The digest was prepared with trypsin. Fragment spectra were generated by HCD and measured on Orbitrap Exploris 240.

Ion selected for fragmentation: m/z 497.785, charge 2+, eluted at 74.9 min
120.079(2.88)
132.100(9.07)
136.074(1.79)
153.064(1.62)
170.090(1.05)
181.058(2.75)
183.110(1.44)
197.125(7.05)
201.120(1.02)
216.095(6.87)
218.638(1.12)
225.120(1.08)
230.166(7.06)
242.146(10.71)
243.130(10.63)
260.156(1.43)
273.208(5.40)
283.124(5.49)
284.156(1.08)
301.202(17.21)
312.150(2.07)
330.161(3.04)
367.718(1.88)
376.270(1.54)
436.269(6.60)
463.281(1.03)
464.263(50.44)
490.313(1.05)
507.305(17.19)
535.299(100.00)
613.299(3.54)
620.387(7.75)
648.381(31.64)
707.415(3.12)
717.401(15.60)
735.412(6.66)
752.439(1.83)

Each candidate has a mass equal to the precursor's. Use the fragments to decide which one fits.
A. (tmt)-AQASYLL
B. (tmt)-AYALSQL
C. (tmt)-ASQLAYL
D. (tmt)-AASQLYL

(tmt)-AYALSQL, candidate B.

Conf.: very high, 99%
Ion assignments: 535.299: b3+ | 464.263: b2+ | 648.381: b4+ | 301.202: b1+ | 507.305: a3+ | 717.401: b5-H2O+ | 242.146: y2-H2O+ | 243.130: y2-NH3+ | 132.100: y1+ | 620.387: a4+ | 230.166: tag ion | 216.095: int. SQ | 735.412: b5+ | 436.269: a2+ | 273.208: a1+ | 707.415: a5+ | 330.161: y3-NH3+ | 136.074: imm(Y) | 183.110: int. LS-H2O | 260.156: y2+ | 201.120: int. LS